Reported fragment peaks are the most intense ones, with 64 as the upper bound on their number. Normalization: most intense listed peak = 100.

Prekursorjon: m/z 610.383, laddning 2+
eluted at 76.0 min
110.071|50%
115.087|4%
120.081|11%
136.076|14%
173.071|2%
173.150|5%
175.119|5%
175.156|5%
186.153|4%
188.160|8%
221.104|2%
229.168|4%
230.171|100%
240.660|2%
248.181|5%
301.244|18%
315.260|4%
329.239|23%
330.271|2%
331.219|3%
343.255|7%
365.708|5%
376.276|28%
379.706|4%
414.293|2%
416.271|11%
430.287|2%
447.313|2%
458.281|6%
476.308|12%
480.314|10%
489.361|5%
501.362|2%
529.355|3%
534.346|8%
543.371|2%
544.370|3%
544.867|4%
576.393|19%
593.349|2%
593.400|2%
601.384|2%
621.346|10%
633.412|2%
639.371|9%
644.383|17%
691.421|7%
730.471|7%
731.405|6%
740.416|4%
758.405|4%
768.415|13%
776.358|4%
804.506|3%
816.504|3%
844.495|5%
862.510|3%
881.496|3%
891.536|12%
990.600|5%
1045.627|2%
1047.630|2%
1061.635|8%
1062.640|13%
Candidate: (+229.16)-VSIDSLK(+229.16)
Probability: 90%
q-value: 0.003; Order taken from the database: none
Fragment ions: 376.276: y1, 489.361: y2, 576.393: y3, 691.421: y4, 804.506: y5, 891.536: y6, 329.239: b1, 416.271: b2, 529.355: b3, 644.383: b4, 844.495: b6, 301.244: a1, 501.362: a3, 816.504: a6, 601.384: prec-H2O(2+), 230.171: whole tag
Probably mixed in: (+229.16)-VFYELQHSDK(+229.16)PVGTK(+229.16)/4 at m/z 609.60, with 476.308: b2, 534.346: y3, 633.412: y4, 639.371: b3, 730.471: y5, 768.415: b4, 881.496: b5

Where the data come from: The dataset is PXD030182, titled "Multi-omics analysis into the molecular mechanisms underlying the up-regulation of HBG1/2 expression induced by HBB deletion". Species: Homo sapiens. Sample conditions: strain: HUDEP2; material: cells; mixed conditions: wild type and HBB knockout. The digestion used trypsin. Instrument = LTQ Orbitrap; fragmentation = HCD.